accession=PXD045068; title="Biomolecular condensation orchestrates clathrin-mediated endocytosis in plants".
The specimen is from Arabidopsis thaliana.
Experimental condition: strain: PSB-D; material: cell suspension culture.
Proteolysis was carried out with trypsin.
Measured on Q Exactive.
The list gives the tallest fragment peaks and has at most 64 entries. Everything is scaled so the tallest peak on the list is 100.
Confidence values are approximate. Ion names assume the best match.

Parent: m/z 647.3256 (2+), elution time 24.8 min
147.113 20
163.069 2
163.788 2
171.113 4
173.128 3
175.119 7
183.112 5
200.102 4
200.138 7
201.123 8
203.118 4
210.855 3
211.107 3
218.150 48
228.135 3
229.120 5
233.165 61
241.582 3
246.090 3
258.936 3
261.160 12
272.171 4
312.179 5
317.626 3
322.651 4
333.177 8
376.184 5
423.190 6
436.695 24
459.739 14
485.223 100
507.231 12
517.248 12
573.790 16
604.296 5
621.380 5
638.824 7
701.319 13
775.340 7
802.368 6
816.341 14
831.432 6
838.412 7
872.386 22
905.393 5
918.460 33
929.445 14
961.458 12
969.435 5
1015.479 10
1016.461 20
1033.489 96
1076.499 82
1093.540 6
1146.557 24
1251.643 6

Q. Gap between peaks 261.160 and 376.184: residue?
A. It works out to 115.024, which fits aspartate (D) (residue mass 115.027).

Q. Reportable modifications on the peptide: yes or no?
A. Nope.

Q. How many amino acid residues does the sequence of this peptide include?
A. It has 11 residues.

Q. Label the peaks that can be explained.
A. y1 +K at 147.11 | y2 +A at 218.15 | y3 +D at 333.18 | y7 at 831.43 | y8 +S at 918.46 | y8++ at 459.74 | y9 +D at 1033.49 | y9++ at 517.25 | y10++ +L at 573.79 | b2 +FL at 261.16 | b3 +D at 376.18 | b9 at 1076.50 | y2-H2O at 200.14 | y2-NH3 at 201.12 | y9-H2O at 1015.48 | y9-NH3 at 1016.46 | a2 at 233.17 | int(NL) at 228.14 | int(LD) at 229.12

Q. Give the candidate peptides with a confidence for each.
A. FLDSNLRDDAK
Posterior probability: 99%

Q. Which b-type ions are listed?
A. b2, b3 and b9.

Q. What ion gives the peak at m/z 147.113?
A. The ion observed at m/z 147.113 is y1. It represents the last residue (K), charge 1+.

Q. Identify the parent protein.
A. Protein IQ-DOMAIN 5 (IQD5, F4J061), residues 257 to 267; the same sequence is also encoded elsewhere (other genes: 1).

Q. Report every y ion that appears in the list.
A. y1, y2, y3, y7, y8, y9 and y10.